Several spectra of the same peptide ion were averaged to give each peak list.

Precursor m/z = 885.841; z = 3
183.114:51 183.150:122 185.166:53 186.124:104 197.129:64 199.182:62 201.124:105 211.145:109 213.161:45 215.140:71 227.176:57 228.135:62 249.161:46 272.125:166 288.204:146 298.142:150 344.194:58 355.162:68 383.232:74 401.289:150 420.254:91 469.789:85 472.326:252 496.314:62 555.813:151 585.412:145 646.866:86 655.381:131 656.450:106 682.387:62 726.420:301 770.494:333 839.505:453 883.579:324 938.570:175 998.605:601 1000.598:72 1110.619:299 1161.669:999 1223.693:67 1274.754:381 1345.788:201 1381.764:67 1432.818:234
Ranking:
  ASGKPTLAIVGDLSALYDLNALALLR [99%]
Chemical formula: C120H203N31O36 | Matched intensity: 92% | Bond coverage: 18 of 25 | Protein: 2-succinyl-5-enolpyruvyl-6-hydroxy-3-cyclohexene-1-carboxylate synthase (menD, P17109) | Organism: Escherichia coli
Identified fragments: {"int(LS-H2O)": 183.114, "int(IV-CO)": 185.166, "int(GK)": 186.124, "int(TL-H2O)": 197.129, "int(LL-CO)": 199.182, "int(LS)": 201.124, "int(IV)": 213.161, "int(TL)": 215.140, "int(LL)": 227.176, "int(LN)": 228.135, "int(VGD)": 272.125, "y2": 288.204, "b4": 344.194, "int(PTLA)": 383.232, "y3": 401.289, "b9²⁺": 420.254, "b10²⁺": 469.789, "y4": 472.326, "int(PTLAI)": 496.314, "b12²⁺": 555.813, "y5": 585.412, "b14-H2O²⁺": 646.866, "b7": 655.381, "y6": 656.450, "b15-H2O²⁺": 682.387, "b8": 726.420, "y7": 770.494, "b9": 839.505, "y8": 883.579, "b10": 938.570, "y9": 998.605, "b12": 1110.619, "y10": 1161.669, "b13": 1223.693, "y11": 1274.754, "y12": 1345.788, "b15": 1381.764, "y13": 1432.818}

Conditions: The sample analysed here came from Escherichia coli. MS/MS fragmentation: HCD.